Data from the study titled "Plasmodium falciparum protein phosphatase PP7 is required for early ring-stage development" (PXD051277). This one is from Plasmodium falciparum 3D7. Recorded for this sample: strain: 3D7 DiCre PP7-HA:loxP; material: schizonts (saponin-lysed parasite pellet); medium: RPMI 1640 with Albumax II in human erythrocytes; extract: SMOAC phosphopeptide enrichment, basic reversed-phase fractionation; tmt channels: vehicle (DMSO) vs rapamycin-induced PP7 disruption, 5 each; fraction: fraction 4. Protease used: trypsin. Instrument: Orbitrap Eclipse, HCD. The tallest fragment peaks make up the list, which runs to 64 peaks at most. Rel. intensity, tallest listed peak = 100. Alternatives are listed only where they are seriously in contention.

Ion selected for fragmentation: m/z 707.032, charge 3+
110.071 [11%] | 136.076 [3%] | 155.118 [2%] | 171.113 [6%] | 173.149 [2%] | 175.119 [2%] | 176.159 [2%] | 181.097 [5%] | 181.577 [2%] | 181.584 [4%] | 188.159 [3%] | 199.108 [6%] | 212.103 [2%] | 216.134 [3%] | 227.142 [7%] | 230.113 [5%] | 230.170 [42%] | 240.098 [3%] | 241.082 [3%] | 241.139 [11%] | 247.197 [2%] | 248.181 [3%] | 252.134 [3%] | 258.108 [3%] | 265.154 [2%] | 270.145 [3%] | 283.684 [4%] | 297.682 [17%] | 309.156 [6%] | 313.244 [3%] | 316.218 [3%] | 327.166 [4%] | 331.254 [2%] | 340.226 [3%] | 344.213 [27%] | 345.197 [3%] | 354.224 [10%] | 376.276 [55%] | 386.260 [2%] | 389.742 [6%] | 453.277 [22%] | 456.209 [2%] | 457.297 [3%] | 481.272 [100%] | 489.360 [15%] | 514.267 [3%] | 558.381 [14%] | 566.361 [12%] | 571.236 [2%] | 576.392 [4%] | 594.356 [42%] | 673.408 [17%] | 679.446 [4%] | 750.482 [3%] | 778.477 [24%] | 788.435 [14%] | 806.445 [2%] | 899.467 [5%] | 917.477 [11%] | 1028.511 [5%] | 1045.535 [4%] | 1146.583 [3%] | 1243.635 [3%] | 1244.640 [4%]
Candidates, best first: {"(tmt)-NHILAPTQEDDS(ph)IK(tmt)": 0.95}
Chemical formula: C83[13C]8H150N21[15N]2O32P
Calculated monoisotopic mass: 2118.0764 Da
Share of listed intensity explained: 86%
Bonds covered: 7 of 13
Peak annotations:
110.071 → immonium H
171.113 → int PT-CO
181.097 → int PT-H2O
199.108 → int PT
212.103 → int TQ-H2O
230.113 → int TQ
230.170 → whole tag
240.098 → int QE-H2O
241.139 → b2++
252.134 → int APT-H2O
258.108 → int QE
270.145 → int APT
297.682 → b3++
309.156 → int PTQ-H2O
316.218 → a1
327.166 → int PTQ
344.213 → b1
354.224 → b4++
376.276 → y1
389.742 → b5++
453.277 → a2
456.209 → int PTQE
481.272 → b2
489.360 → y2
558.381 → y3-H3PO4
566.361 → a3
571.236 → int PTQED
594.356 → b3
673.408 → y4-H3PO4
750.482 → a5
778.477 → b5
788.435 → y5-H3PO4
917.477 → y6-H3PO4
1045.535 → y7-H3PO4
1146.583 → y8-H3PO4
1243.635 → y9-H3PO4
1244.640 → y9-H3PO4 isotope